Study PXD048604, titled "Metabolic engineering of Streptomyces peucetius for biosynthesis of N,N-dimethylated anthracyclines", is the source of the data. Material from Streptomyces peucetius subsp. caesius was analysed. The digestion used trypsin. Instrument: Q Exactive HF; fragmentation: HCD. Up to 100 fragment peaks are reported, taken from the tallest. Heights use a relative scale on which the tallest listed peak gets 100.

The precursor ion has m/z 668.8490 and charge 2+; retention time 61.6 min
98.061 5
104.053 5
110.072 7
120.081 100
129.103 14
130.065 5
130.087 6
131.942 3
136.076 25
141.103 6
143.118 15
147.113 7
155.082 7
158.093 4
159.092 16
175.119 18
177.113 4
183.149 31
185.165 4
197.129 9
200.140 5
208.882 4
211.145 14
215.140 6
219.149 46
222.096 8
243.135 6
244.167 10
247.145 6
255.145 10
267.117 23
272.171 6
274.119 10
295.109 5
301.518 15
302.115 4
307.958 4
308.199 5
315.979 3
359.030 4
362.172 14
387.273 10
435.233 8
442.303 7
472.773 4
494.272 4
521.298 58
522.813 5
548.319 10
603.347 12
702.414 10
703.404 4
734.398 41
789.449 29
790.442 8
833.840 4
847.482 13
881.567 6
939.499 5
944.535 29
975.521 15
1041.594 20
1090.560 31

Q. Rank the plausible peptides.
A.
1) FVDWSVTDVLR (98%)

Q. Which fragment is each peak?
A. F immonium at 120.081, y1-NH3 at 158.093, W immonium at 159.092, y1 at 175.119, a2 at 219.149, b2 at 247.145, b3 at 362.172, y3 at 387.273, y5 at 603.347, y6 at 702.414, y7 at 789.449, y8 at 975.521, y9 at 1090.560

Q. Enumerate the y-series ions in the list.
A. y1, y3, y5, y6, y7, y8 and y9.

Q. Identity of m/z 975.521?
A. Identity of m/z 975.521: y8 - the last 8 residues (WSVTDVLR), charge 1+.